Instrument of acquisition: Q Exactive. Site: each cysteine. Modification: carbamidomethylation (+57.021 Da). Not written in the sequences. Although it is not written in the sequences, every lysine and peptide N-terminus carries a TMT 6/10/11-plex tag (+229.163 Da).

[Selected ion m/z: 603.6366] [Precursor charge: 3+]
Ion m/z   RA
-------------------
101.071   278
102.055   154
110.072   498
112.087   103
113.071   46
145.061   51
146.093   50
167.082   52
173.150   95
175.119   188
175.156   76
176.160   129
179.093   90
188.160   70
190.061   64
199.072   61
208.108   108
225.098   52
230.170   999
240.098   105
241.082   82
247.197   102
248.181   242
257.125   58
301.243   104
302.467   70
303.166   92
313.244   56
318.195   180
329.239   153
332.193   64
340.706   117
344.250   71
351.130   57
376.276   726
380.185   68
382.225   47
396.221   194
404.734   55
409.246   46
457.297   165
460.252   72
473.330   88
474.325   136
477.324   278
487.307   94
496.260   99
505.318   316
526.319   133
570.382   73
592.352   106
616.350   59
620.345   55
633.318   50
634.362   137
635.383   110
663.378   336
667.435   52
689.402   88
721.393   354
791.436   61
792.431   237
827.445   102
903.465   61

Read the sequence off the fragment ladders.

The precursor m/z of 603.6366 at charge 3+ translates to a neutral mass of 1807.888 Da.

y series from the C-terminal end, starting value H2O + H+ (19.018):
y1 376.276: +357.258 = K(+229.16)
y2 505.318: +129.042 = E
y3 634.362: +129.044 = E
y4 721.393: +87.031 = S
y5 792.431: +71.038 = A
MH+ - last y ion: 1016.46 = an open gap

Here is the b series, read from the N-terminus and starting from a proton (1.007):
b1 329.239: +328.232 = V with the terminal +229.16
b2 457.297: +128.058 = Q

Across the two ladders, b 457.297 to the complement of y 792.431: 560.17 = an open gap

Combined: VQ[gap 560.17]ASEEK. These steps give only the mass of each gap.

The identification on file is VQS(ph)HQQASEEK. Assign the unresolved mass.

560.17: S(ph)HQQ, 560.174 by calculation
Peptide mass: 1807.887 Da (calculated).

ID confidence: confident
Explained peaks: {"101.07": "Q immonium", "102.06": "E immonium", "110.07": "H immonium", "230.17": "tag ion", "257.13": "int. QQ", "301.24": "a(1)+", "329.24": "b(1)+", "332.19": "b(4)-H3PO4++", "376.28": "y(1)+", "396.22": "b(5)-H3PO4++", "457.30": "b(2)+", "460.25": "b(6)-H3PO4++", "487.31": "y(2)-H2O+", "505.32": "y(2)+", "526.32": "b(3)-H3PO4+", "616.35": "y(3)-H2O+", "634.36": "y(3)+", "663.38": "b(4)-H3PO4+", "721.39": "y(4)+", "791.44": "b(5)-H3PO4+", "792.43": "y(5)+", "903.47": "y(6)-NH3+"}